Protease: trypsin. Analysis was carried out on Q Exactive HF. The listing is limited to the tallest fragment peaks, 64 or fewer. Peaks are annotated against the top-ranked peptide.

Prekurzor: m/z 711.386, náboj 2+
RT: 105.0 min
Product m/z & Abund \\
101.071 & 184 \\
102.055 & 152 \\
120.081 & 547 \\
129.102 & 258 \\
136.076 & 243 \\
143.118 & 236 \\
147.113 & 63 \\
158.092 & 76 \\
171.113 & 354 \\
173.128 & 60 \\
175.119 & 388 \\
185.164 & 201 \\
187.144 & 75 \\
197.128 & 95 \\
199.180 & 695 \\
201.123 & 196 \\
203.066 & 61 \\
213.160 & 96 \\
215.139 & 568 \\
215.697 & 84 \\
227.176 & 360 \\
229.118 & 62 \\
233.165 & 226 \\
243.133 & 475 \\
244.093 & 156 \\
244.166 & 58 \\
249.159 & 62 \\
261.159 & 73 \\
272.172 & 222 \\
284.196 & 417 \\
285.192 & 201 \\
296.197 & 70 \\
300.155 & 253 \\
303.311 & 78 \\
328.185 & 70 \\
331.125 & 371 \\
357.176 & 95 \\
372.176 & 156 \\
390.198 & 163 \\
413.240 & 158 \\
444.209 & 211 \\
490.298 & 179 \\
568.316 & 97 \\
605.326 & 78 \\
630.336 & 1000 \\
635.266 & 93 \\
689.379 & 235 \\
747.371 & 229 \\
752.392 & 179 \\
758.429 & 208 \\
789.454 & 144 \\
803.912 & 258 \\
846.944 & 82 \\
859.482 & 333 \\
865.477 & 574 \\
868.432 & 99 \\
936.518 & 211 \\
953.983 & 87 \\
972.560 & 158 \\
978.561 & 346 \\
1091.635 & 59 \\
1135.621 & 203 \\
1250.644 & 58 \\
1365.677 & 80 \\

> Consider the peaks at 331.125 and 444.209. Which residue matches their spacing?
The interval measures 113.084 and matches leucine or isoleucine (L/I), residue mass 113.084.

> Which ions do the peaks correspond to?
{"imm. Q": 101.071, "imm. F": 120.081, "y1-NH3": 158.092, "y1": 175.119, "b2": 203.066, "b3": 331.125, "int(DQL)": 357.176, "b4": 444.209, "y4": 490.298, "y5": 605.326, "y6": 752.392, "y7": 865.477, "y8": 978.561, "y9": 1091.635}

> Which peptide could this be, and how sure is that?
SDQLIIFDTTLR
Posterior probability: 0.99

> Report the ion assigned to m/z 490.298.
At m/z 490.298 the ion is y4, which denotes the last 4 residues (TTLR), charge 1+.

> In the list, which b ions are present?
b2, b3 and b4.